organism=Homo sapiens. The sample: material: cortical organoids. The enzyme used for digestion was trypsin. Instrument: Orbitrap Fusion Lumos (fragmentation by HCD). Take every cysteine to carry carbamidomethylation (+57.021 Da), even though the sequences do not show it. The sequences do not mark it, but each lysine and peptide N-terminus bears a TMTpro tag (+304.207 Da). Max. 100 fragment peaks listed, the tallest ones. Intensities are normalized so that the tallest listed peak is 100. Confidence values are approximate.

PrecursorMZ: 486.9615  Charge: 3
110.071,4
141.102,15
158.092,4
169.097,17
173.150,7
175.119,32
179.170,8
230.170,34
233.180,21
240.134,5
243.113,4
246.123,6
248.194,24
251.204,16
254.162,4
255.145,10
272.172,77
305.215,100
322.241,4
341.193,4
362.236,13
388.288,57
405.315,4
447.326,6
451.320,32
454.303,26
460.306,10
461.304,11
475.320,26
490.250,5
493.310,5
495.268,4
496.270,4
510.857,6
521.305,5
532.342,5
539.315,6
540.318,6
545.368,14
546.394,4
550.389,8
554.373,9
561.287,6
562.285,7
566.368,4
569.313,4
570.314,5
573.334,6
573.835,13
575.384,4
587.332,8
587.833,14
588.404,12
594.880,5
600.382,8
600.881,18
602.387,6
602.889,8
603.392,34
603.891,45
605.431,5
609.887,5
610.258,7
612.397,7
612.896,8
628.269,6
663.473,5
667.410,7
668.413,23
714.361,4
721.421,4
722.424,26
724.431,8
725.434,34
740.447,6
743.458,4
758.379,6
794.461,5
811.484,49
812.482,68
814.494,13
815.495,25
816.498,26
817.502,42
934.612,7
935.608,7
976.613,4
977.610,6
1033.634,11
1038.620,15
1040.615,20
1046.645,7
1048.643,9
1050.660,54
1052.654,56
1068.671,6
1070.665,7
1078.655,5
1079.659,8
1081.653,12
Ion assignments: 175.119 -> y1; 272.172 -> y2; 362.236 -> b1; 475.320 -> b2; 588.404 -> b3; 510.857 -> b4^2+; 158.092 -> y1-17; 254.162 -> y2-18; 255.145 -> y2-17; 341.193 -> y3-98; 540.318 -> y6-18^2+; 545.368 -> b5-98^2+; 447.326 -> a2; 454.303 -> precursor-98^3+; 305.215 -> whole tag
Matches: {"GLLKS[Phospho]PR": "99%"}
Mods: phosphorylation on S5
Molecular formula: C50[13C]14H114N13[15N]4O18P
Theoretical neutral mass: 1457.8616 Da
Mass error: +0.7 ppm
Explained intensity: 23%
Bond coverage: 6 of 6
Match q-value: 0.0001
Protein: Serine/threonine-protein kinase LMTK3 (LMTK3, Q96Q04)
Observed mass: 1457.863 Da
Order taken from the database: none